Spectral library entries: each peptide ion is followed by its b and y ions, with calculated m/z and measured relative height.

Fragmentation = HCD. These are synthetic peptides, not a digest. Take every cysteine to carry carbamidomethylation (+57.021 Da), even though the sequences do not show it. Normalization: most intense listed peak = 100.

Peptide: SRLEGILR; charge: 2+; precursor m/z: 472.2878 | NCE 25
769.4567   80 <b7>,
700.4352   64 <y6>,
656.3726   43 <b6>,
587.3511   24 <y5>,
543.2885   6 <b5>,
486.2671   45 <b4>,
458.3085   63 <y4>,
428.7718   7 <y7(2+)>,
401.2871   2 <y3>,
385.2320   2 <b7(2+)>,
357.2245   4 <b3>,
288.2030   8 <y2>,
244.1404   24 <b2>,
175.1190   100 <y1>

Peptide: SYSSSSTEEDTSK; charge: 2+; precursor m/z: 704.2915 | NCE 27
1157.4805   100 <y11>,
1070.4484   37 <y10>,
983.4164   35 <y9>,
896.3843   32 <y8>,
809.3523   18 <y7>,
708.3046   9 <y6>,
660.7755   3 <y12(2+)>,
579.2620   13 <y5>,
512.1987   1 <b5>,
492.2118   1 <y9(2+)>,
450.2195   5 <y4>,
425.1667   1 <b4>,
338.1347   15 <b3>,
335.1925   6 <y3>,
251.1026   50 <b2>,
234.1448   4 <y2>,
147.1128   2 <y1>

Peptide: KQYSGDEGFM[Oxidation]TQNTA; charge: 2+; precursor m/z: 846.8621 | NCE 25
1502.6216   2 <b13>,
1388.5787   17 <b12>,
1273.5001   4 <y12>,
1260.5201   15 <b11>,
1186.4681   2 <y11>,
1159.4724   29 <b10>,
1014.4197   4 <y9>,
1012.4371   30 <b9>,
885.3771   7 <y8>,
865.3687   12 <b8>,
828.3557   3 <y7>,
808.3472   29 <b7>,
802.3383   100 <b14(2+)>,
751.8145   41 <b13(2+)>,
694.7930   16 <b12(2+)>,
681.2872   10 <y6>,
679.3046   22 <b6>,
630.7637   7 <b11(2+)>,
580.2399   9 <b10(2+)>,
564.2776   5 <b5>,
534.2518   14 <y5>,
507.2562   12 <b4>,
506.7222   1 <b9(2+)>,
433.2041   12 <y4>,
420.2242   22 <b3>,
305.1456   29 <y3>,
257.1608   7 <b2>,
191.1026   16 <y2>

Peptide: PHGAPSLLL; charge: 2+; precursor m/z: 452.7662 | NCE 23
773.4304   27 <b8>,
660.3464   100 <b7>,
547.2623   6 <b6>,
387.2189   9 <b8(2+)>,
363.1775   4 <b4>,
330.6768   10 <b7(2+)>,
245.1860   19 <y2>,
132.1019   16 <y1>

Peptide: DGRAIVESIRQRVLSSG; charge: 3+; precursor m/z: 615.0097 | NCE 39
941.5051   7 <b9>,
828.4210   19 <b8>,
757.9361   100 <y14(2+)>,
746.4155   22 <y7>,
741.3890   37 <b7>,
722.4175   56 <y13(2+)>,
665.8755   59 <y12(2+)>,
618.3569   11 <y6>,
616.3413   15 <y11(2+)>,
613.3360   15 <b11(2+)>,
612.3464   30 <b6>,
551.8200   70 <y10(2+)>,
549.3067   11 <b10(2+)>,
513.2780   37 <b5>,
508.3040   7 <y9(2+)>,
400.1939   7 <b4>,
371.1981   7 <b7(2+)>,
329.1568   19 <b3>,
250.1034   15 <y3>,
173.0557   11 <b2>,
163.0713   48 <y2>